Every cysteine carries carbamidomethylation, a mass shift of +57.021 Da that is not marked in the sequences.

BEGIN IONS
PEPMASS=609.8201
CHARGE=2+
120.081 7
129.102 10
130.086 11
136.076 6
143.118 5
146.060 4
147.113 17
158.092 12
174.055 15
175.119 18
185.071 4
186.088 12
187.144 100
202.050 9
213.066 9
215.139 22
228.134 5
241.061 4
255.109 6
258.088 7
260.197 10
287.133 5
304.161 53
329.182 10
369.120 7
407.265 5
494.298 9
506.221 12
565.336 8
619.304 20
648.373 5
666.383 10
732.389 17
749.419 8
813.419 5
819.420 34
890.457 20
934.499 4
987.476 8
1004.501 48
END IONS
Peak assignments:
- 175.119: y1 +R
- 304.161: y2 +E
- 506.221: y4 +SD
- 619.304: y5 +I
- 732.389: y6 +L
- 819.420: y7 +S
- 890.457: y8 +A
- 1004.501: y9 +N
- 215.139: b2 +TL
- 329.182: b3 +N
- 158.092: y1-NH3
- 287.133: y2-NH3
- 987.476: y9-NH3
- 187.144: a2
- 186.088: int. NA
- 228.134: int. LN
Peptide call: TLNASLISDER (99%)
Modified residues: none; Backbone bonds with an ion: 8 of 10; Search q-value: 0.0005

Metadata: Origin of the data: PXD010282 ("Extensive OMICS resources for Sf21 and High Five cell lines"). Species listed for the study: Spodoptera frugiperda and Trichoplusia ni. Sample conditions: strain: Sf21; material: cells; extract: tryptic peptides, high pH reversed-phase prefractionated; method: MaxQuant Andromeda peak list, HCD FTMS. Peptides were generated by digestion with trypsin. The software merged each recognised isotope cluster into one peak at charge 1.